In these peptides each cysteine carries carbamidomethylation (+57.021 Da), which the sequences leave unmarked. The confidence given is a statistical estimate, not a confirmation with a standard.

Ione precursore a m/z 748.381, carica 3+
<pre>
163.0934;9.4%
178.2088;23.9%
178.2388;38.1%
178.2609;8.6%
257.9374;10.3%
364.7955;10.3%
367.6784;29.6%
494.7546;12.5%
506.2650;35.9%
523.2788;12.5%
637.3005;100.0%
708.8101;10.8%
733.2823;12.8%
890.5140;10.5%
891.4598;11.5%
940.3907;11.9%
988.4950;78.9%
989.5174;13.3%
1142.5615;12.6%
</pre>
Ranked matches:
1. KM(ox)DFVPPPVDLPEDVLNSSK, 0.60
Precursor neutral mass: 2242.121 Da
Assigned peaks:
<pre>
163.0934;9.4% n/a
178.2088;23.9% n/a
178.2388;38.1% n/a
178.2609;8.6% n/a
257.9374;10.3% n/a
364.7955;10.3% n/a
367.6784;29.6% b6^2
494.7546;12.5% y9^2
506.2650;35.9% internal-PPPVD
523.2788;12.5% n/a
637.3005;100.0% b5
708.8101;10.8% n/a
733.2823;12.8% n/a
890.5140;10.5% n/a
891.4598;11.5% n/a
940.3907;11.9% n/a
988.4950;78.9% y9
989.5174;13.3% n/a
1142.5615;12.6% b10
</pre>

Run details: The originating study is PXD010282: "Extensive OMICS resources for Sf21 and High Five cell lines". Organisms in this study: Spodoptera frugiperda and Trichoplusia ni. The sample: strain: High Five; material: cells; extract: tryptic peptides, high pH reversed-phase prefractionated; method: MaxQuant Andromeda peak list, HCD FTMS. The digest was prepared with trypsin. Fragments with a clear isotope pattern were recalculated as singly charged ions.